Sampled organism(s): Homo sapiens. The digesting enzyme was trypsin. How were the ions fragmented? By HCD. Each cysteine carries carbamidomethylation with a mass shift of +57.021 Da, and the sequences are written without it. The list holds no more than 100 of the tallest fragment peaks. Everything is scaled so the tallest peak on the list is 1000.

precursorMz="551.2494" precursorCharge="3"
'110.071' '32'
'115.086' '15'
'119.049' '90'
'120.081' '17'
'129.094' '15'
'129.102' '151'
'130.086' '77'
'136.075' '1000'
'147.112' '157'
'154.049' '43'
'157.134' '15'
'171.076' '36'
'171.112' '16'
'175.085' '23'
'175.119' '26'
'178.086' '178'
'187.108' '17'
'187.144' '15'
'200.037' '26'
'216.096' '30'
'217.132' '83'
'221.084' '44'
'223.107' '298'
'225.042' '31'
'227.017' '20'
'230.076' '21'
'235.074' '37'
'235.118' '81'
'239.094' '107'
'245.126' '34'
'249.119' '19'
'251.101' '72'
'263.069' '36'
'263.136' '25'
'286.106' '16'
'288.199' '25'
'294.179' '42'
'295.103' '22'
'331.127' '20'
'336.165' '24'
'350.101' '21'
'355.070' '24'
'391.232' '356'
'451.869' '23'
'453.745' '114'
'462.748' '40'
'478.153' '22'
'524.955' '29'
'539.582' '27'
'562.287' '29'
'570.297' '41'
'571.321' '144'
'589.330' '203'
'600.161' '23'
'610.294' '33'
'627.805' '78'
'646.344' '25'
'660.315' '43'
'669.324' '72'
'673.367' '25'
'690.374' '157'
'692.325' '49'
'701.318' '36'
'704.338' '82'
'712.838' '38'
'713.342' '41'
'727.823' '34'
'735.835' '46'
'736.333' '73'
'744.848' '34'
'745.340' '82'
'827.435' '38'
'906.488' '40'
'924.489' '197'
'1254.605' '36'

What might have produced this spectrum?
YSM[Oxidation]DNTPHTPTPFK - 99%

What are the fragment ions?
imm. Y: 136.075
y3+: 391.232
a2+: 223.107
y5+: 589.330
y8+: 924.489
y6+: 690.374
y1+: 147.112
y1-H2O+: 129.102
y5-H2O+: 571.321
y8-H2O++: 453.745
internal PF-CO: 217.132
internal PH: 235.118
y11++: 627.805
y1-NH3+: 130.086
y13-H2O++ isotope: 736.333
y12-CH4SO++: 669.324
b2+: 251.101
y13-H2O++: 735.835
y2+: 294.179
y10++: 570.297
y8++: 462.748
y7+: 827.435
internal SM[Oxidation]: 235.074
internal M[Oxidation]D: 263.069
y12++: 701.318
y11+: 1254.605
internal PF: 245.126
imm. H: 110.071
internal NT: 216.096
internal TPH: 336.165
internal SM[Oxidation]D: 350.101
internal DN: 230.076
imm. F: 120.081

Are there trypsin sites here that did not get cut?
None were missed.

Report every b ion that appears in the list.
b2.

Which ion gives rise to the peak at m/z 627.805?
You are looking at y11++ at m/z 627.805, which corresponds to the last 11 residues (DNTPHTPTPFK), charge 2+.